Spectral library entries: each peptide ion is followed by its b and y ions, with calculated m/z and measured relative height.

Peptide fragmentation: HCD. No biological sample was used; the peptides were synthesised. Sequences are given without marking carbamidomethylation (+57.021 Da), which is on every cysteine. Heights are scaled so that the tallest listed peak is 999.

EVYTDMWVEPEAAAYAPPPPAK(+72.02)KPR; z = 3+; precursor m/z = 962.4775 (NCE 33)
175.119 = 120 y1
229.118 = 126 b2
272.172 = 60 y2
433.266 = 157 y7++
481.793 = 63 y8++
530.319 = 160 y9++
768.473 = 45 y6
865.525 = 117 y7
925.376 = 67 b7
962.578 = 193 y8
1059.631 = 999 y9
1130.668 = 163 y10
1153.487 = 61 b9
1293.731 = 70 y11
1364.769 = 64 y12

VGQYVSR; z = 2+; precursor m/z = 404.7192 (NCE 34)
157.097 = 214 b2
175.119 = 650 y1
262.151 = 240 y2
285.156 = 107 b3
524.283 = 999 y4
634.320 = 119 b6
652.341 = 682 y5

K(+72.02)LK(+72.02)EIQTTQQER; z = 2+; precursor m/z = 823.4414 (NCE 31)
175.119 = 461 y1
304.162 = 114 y2
314.207 = 568 b2
432.220 = 266 y3
514.324 = 999 b3
560.279 = 521 y4
643.366 = 383 b4
661.326 = 429 y5
666.841 = 110 y10++
756.450 = 66 b5
762.374 = 591 y6
884.509 = 50 b6
890.433 = 744 y7
985.556 = 34 b7
1003.517 = 834 y8
1132.559 = 939 y9
1214.663 = 16 b9
1332.675 = 751 y10
1445.759 = 64 y11

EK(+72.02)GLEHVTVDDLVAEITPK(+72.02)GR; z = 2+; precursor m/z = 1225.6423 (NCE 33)
175.119 = 999 y1
529.309 = 386 y4
865.441 = 316 b7
943.521 = 317 y8
1065.557 = 192 b9
1155.673 = 319 y10
1270.700 = 244 y11
1585.843 = 870 y14

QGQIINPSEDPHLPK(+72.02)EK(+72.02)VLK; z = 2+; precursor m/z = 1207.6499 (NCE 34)
147.113 = 999 y1
186.087 = 181 b2
260.197 = 319 y2
314.146 = 660 b3
559.381 = 207 y4
985.593 = 980 y7
1098.677 = 260 y8
1143.621 = 248 y19++
1332.789 = 409 y10

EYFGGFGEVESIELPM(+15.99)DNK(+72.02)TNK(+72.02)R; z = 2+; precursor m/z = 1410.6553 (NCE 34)
175.119 = 154 y1
293.113 = 131 b2
375.235 = 119 y2
440.182 = 28 b3
489.278 = 135 y3
497.203 = 21 b4
554.225 = 57 b5
590.326 = 202 y4
701.293 = 75 b6
758.314 = 67 b7
790.442 = 101 y5
887.357 = 100 b8
904.485 = 558 y6
986.425 = 87 b9
1019.512 = 136 y7
1115.468 = 47 b10
1166.547 = 19 y8
1263.600 = 999 y9
1264.602 = 675 y21++
1376.684 = 235 y10
1505.726 = 220 y11
1618.811 = 72 y12
1705.843 = 95 y13
1834.885 = 81 y14

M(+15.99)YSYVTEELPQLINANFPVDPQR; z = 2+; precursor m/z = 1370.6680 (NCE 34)
175.119 = 81 y1
303.178 = 7 y2
311.106 = 175 b2
398.138 = 90 b3
400.230 = 999 y3
515.257 = 24 y4
561.201 = 26 b4
660.270 = 26 b5
711.378 = 158 y6
761.317 = 8 b6
858.447 = 53 y7
890.360 = 12 b7
972.490 = 32 y8
1019.403 = 19 b8
1043.527 = 44 y9
1132.487 = 12 b9
1157.570 = 96 y10
1270.654 = 43 y11
1383.738 = 28 y12
1608.849 = 209 y14
1721.933 = 19 y15